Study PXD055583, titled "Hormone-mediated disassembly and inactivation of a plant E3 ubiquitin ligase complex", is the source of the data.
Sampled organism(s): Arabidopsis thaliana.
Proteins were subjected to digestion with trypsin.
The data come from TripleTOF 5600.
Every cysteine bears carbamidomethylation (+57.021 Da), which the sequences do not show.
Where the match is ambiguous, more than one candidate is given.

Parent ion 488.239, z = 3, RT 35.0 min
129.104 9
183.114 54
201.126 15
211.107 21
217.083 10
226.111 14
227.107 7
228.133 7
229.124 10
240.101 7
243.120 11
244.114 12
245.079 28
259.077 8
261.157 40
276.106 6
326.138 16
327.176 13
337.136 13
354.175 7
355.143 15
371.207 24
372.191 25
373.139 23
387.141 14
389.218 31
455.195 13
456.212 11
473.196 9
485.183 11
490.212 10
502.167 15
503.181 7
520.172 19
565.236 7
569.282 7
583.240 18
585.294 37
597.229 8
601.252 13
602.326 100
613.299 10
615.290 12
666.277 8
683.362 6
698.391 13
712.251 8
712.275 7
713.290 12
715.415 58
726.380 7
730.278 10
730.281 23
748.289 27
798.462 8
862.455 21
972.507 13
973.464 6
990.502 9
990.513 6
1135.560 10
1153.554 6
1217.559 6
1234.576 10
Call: EVDEQM(+15.99)INVQNK (prob. 0.50) / EVDEQM(+15.99)LNVQNK (prob. 0.50)
Neutral mass: 1461.695 Da
Interpreted peaks, assuming the first: 602.326 = y5; 715.415 = y6; 261.157 = y2; 585.294 = y5-NH3; 389.218 = y3; 245.079 = internal DE; 748.289 = b6; 372.191 = y3-NH3; 371.207 = y3-H2O; 373.139 = internal DEQ; 211.107 = b2-H2O; 862.455 = y7; 520.172 = internal DEQM(+15.99); 583.240 = b5-H2O; 326.138 = b3-H2O; 201.126 = a2; 601.252 = b5; 698.391 = y6-NH3; 217.083 = internal DE-CO; 1234.576 = y10; 730.278 = b6-H2O; 229.124 = b2; 129.104 = y1-H2O; 473.196 = b4; 990.502 = y8; 1217.559 = y10-NH3